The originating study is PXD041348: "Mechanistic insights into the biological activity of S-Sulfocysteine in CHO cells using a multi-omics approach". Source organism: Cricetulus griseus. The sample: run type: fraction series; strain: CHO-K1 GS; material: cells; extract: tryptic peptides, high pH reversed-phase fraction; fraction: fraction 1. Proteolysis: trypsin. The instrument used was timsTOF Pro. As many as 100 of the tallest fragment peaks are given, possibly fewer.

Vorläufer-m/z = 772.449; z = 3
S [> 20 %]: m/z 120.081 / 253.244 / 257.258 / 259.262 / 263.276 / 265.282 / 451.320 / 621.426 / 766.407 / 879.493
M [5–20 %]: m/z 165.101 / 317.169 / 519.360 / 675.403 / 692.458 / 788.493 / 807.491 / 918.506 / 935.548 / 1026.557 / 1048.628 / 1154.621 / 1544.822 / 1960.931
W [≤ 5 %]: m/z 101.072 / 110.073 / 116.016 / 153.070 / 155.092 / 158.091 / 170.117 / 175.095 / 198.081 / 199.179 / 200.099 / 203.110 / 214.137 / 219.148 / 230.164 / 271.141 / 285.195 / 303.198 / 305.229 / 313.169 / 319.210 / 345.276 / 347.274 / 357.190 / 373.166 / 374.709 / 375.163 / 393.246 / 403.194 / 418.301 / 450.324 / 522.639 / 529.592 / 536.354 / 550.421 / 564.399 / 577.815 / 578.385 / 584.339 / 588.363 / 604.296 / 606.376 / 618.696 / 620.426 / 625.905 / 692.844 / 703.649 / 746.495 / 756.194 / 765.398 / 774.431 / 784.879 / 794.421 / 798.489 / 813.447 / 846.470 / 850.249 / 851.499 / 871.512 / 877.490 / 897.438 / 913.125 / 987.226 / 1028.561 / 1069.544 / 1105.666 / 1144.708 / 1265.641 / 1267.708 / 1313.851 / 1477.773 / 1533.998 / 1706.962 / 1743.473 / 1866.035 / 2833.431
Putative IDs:
1) (+304.21)-ITSC(+57.02)IFQLLQDAGIK(+304.21) - 0.99
Mods: a TMTpro tag on the N-terminus, carbamidomethylation on C4 and a TMTpro tag on K15
Formula: C92[13C]14H177N21[15N]4O29S
Intensity explained: 36%
Bond coverage: 13 of 14
Residues whose order the peaks leave open: T2-S3
Annotation:
- 101.07: imm. Q
- 120.08: imm. F
- 418.30: b(1)
- 451.32: y(1)
- 564.40: y(2)
- 578.39: a(3)
- 588.36: b(3)-H2O
- 606.38: b(3)
- 621.43: y(3)
- 692.46: y(4)
- 766.41: b(4)
- 807.49: y(5)
- 846.47: y(12)-H2O++
- 851.50: a(5)
- 879.49: b(5)
- 918.51: y(6)-NH3
- 935.55: y(6)
- 1026.56: b(6)
- 1048.63: y(7)
- 1144.71: y(8)-NH3
- 1154.62: b(7)
- 1267.71: b(8)